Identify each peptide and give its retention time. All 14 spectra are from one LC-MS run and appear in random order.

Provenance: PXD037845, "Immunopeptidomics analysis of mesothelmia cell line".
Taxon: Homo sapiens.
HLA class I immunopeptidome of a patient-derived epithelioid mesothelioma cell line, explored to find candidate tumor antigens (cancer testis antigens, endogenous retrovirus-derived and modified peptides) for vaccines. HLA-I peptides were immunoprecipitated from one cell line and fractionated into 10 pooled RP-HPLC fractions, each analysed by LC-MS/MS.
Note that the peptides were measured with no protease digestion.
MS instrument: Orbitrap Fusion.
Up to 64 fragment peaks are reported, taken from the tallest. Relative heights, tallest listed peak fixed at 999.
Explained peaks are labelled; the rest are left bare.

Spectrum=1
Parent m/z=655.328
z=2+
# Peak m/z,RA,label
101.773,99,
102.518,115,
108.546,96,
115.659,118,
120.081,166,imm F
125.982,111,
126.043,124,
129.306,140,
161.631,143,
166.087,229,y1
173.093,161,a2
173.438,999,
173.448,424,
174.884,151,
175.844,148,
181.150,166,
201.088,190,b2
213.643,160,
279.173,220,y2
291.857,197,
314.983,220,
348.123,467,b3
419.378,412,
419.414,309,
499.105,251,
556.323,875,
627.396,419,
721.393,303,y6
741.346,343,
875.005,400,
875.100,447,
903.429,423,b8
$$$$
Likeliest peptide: AEM(ox)IQKGEQLF, confident, 99%
tR = 46.5 min

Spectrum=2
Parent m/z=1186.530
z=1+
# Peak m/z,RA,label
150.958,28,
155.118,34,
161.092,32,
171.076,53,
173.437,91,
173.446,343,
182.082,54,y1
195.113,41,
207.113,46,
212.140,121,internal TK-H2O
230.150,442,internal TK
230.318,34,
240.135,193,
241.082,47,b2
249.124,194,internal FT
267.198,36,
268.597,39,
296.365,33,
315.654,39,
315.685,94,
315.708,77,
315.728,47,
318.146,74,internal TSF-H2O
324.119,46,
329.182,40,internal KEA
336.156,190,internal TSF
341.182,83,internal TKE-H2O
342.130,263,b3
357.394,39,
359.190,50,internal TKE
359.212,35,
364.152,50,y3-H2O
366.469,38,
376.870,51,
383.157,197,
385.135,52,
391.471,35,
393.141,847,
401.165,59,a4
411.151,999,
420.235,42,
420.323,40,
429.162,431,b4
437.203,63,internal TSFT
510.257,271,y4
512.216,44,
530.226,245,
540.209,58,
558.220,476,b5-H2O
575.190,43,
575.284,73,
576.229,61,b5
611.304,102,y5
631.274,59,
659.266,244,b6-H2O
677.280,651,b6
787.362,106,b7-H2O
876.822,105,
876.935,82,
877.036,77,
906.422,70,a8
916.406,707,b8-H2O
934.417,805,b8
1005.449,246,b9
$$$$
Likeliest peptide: (pyro)-QETSFTKEAY, confident, 99%
tR = 54.1 min

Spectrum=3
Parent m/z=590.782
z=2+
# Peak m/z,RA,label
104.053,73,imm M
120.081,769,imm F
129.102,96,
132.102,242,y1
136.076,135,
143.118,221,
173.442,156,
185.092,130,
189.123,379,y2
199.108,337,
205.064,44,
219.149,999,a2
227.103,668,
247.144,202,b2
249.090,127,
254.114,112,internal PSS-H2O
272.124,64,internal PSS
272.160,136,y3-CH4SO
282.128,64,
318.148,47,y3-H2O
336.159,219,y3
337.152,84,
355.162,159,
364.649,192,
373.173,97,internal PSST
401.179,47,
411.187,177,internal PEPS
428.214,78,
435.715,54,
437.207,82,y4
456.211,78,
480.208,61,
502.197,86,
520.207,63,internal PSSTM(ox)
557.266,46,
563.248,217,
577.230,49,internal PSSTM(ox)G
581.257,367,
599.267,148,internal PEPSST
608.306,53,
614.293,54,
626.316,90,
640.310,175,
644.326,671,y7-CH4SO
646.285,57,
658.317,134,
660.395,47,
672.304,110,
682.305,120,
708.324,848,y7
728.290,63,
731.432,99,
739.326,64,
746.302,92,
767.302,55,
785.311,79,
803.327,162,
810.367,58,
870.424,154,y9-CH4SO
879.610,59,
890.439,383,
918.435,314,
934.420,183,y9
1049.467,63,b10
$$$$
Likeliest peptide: FVPEPSSTM(ox)GL, confident, 99%
tR = 59.4 min

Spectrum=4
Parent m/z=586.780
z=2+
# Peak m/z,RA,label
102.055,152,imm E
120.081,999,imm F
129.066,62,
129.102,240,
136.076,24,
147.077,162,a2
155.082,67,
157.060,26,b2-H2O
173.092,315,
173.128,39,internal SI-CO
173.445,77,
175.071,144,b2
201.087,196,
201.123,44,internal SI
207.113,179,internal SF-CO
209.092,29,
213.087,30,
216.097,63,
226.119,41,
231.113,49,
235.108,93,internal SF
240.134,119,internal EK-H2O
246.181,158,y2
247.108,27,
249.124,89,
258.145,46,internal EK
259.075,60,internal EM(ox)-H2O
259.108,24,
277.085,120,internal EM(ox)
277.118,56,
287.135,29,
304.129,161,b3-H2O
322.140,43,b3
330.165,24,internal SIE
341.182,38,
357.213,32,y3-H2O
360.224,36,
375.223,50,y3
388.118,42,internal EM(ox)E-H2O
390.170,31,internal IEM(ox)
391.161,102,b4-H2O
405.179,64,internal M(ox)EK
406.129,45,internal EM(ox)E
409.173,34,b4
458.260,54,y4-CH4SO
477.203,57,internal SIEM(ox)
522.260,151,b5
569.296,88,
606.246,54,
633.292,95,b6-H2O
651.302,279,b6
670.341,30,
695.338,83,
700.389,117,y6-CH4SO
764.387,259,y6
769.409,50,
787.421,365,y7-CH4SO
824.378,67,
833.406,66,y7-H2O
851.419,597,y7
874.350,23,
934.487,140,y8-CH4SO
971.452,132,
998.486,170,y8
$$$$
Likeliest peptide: SSFSIEM(ox)EKV, confident, 99%
tR = 44.1 min

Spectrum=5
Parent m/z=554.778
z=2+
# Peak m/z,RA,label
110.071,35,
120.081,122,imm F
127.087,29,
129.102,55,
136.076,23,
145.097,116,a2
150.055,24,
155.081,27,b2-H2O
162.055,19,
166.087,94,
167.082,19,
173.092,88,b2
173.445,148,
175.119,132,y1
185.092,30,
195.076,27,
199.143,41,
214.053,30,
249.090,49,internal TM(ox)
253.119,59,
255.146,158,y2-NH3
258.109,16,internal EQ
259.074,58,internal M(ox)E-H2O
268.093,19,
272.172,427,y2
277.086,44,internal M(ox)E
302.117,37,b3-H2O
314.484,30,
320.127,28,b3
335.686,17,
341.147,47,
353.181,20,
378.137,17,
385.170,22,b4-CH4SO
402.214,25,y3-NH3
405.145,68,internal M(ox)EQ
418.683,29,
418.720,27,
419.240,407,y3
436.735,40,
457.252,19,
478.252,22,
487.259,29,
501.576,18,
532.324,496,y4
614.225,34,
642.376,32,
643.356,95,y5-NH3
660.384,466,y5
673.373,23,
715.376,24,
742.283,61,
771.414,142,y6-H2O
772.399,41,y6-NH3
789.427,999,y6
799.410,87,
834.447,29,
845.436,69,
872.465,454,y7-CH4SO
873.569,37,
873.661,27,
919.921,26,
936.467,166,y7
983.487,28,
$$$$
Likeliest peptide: ATM(ox)EQLFPR, confident, 99%
tR = 40.4 min

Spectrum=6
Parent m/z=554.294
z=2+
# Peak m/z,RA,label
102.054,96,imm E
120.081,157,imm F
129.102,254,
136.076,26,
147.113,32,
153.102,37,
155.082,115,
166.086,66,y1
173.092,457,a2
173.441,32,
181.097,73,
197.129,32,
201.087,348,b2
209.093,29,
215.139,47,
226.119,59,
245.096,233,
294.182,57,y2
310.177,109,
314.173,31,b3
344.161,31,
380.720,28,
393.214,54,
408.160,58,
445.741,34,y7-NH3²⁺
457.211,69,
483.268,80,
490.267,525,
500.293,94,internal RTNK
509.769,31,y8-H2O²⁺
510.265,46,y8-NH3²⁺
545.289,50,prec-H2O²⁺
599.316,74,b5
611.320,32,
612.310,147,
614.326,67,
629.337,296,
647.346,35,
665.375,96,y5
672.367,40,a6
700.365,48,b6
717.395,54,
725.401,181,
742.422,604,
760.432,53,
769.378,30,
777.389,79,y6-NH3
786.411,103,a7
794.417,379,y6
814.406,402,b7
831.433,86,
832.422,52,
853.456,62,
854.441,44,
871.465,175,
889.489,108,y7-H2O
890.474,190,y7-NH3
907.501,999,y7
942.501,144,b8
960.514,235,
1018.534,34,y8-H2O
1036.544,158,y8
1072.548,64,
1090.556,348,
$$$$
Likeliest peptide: AELERTNKF, confident, 99%
tR = 24.6 min

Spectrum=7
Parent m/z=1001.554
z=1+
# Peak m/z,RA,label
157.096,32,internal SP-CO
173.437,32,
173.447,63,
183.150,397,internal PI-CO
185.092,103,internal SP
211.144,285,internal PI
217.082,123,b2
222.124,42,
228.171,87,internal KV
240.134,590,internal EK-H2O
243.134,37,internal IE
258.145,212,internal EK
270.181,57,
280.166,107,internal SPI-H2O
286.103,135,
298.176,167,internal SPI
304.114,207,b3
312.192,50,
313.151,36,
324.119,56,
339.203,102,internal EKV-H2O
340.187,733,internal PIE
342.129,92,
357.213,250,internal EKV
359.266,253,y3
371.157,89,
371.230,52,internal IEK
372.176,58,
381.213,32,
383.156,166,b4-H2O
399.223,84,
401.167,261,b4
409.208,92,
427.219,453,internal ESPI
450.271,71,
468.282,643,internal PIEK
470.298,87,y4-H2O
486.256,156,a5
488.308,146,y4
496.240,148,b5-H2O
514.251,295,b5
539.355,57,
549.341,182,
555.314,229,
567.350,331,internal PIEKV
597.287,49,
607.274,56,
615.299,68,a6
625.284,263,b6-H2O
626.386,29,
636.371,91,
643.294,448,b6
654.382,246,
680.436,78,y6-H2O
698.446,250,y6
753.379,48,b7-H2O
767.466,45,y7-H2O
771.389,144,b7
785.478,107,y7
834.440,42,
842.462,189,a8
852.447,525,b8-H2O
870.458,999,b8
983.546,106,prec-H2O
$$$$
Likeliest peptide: SESPIEKVL, confident, 99%
tR = 51.3 min

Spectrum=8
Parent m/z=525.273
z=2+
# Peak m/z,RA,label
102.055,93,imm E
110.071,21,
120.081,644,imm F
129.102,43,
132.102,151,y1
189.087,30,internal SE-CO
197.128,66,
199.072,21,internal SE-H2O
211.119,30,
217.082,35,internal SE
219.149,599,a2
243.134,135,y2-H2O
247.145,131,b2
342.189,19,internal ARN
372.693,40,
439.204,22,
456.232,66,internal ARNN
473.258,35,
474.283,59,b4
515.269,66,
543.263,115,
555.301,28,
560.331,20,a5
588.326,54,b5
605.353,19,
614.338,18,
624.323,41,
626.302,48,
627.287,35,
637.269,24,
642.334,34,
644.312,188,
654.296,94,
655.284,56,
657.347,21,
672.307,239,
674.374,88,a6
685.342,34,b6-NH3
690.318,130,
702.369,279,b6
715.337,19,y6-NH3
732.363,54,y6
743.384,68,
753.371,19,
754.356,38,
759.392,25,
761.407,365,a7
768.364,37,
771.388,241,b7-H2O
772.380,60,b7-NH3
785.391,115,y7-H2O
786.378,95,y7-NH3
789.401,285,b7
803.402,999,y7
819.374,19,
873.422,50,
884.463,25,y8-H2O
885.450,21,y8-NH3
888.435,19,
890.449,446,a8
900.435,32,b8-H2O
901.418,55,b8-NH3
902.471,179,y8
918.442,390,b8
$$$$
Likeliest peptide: FVARNNSEL, confident, 99%
tR = 29.2 min

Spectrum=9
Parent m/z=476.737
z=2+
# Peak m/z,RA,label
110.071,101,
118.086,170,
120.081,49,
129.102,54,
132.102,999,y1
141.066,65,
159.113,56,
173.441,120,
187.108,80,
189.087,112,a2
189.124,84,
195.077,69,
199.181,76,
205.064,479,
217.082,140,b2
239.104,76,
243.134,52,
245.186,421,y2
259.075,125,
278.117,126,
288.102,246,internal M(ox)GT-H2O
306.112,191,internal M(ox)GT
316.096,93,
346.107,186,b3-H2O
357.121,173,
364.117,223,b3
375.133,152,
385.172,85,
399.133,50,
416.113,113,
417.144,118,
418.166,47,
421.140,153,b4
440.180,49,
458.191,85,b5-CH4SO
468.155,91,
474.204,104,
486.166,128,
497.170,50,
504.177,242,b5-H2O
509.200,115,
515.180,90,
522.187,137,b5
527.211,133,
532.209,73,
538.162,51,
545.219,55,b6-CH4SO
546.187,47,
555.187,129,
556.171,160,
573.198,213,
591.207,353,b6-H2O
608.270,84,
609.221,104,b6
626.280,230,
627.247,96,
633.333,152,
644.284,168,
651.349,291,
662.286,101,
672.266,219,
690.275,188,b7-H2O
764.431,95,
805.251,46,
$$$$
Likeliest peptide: SEM(ox)GTSVLI, probable, 95%
tR = 58.0 min

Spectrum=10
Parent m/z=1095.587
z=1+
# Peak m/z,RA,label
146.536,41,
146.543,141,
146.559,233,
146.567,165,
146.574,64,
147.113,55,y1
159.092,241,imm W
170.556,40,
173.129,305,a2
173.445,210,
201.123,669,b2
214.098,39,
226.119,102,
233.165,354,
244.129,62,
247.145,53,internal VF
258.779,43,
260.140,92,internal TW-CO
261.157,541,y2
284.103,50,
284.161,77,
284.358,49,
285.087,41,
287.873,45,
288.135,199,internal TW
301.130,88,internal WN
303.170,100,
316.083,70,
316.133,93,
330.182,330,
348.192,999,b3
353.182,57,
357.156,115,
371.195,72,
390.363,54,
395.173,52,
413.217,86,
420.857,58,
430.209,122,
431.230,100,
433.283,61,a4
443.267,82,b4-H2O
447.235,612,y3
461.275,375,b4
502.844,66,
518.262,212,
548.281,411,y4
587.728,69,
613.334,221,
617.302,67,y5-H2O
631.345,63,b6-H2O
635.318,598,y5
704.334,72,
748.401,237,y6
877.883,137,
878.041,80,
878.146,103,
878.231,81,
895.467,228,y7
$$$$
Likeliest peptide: TVFLSTWNK, confident, 99%
tR = 56.0 min

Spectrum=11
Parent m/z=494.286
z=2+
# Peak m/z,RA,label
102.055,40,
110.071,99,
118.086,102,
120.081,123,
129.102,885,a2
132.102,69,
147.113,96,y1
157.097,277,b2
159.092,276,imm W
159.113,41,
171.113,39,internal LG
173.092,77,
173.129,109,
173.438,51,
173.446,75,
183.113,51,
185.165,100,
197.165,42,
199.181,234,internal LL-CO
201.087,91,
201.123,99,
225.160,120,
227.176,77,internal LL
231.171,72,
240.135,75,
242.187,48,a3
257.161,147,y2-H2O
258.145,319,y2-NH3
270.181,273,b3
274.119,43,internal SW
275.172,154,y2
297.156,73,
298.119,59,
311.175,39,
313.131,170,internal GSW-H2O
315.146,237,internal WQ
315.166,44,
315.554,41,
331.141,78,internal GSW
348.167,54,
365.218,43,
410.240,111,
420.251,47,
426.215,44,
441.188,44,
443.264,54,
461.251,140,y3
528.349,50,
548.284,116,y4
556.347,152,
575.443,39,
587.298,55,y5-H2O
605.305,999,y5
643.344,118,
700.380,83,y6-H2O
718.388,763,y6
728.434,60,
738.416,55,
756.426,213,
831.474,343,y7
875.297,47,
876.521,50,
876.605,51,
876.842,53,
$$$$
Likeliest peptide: GVLLGSWQK, confident, 99%
tR = 52.5 min

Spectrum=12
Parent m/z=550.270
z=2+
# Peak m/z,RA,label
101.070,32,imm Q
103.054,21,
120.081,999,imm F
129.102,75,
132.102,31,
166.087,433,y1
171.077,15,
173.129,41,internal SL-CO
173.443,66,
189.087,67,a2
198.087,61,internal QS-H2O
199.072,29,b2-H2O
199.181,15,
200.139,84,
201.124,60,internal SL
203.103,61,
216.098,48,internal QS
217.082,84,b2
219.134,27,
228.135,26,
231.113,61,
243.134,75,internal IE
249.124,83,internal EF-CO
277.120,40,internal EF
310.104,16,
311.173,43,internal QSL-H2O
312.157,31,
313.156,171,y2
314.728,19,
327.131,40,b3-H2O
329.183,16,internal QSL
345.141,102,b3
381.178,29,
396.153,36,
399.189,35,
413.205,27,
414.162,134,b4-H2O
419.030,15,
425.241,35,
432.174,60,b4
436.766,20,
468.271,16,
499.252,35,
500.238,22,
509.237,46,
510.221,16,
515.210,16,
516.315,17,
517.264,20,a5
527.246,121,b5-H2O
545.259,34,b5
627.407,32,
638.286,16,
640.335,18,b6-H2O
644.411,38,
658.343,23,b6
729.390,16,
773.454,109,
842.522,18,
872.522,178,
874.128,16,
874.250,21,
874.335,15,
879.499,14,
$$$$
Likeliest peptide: SEQSLIEFF, confident, 99%
tR = 102.0 min

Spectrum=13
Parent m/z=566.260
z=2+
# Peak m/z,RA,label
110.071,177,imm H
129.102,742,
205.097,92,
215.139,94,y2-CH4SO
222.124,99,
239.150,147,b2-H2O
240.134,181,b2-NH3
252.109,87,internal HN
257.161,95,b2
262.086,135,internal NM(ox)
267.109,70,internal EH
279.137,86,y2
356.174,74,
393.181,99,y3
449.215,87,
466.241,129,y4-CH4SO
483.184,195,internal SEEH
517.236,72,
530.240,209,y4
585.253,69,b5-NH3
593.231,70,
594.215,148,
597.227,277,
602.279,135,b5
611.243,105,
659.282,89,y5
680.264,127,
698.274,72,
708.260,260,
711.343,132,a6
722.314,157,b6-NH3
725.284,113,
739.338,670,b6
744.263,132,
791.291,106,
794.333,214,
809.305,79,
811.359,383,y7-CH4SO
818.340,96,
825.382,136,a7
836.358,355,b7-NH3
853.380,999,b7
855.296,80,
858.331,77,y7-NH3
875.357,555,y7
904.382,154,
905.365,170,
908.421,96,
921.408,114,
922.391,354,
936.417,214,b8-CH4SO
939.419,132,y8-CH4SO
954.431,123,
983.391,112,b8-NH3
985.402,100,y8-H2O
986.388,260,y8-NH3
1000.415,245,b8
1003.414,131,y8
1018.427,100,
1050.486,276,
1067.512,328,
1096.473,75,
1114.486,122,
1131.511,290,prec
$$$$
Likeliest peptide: KQSEEHNM(ox)L, confident, 99%
tR = 19.1 min

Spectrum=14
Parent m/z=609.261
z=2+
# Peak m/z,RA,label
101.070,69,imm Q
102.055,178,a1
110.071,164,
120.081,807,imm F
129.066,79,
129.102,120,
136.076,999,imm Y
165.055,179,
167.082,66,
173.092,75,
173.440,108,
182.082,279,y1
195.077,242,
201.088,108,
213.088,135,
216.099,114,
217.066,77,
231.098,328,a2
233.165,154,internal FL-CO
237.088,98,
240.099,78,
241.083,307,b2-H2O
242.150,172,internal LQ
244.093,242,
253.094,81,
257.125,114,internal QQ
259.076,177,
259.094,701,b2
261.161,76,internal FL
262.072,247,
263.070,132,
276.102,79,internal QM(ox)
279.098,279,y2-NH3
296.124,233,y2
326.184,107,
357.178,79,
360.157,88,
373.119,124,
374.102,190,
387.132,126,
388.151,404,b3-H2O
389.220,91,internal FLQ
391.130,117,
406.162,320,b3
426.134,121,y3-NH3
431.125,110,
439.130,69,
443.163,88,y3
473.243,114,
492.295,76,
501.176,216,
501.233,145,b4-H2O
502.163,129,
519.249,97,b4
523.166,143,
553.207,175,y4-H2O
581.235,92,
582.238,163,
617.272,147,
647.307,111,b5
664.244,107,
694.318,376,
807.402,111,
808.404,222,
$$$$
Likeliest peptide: EEFLQQM(ox)NY, confident, 99%
tR = 60.2 min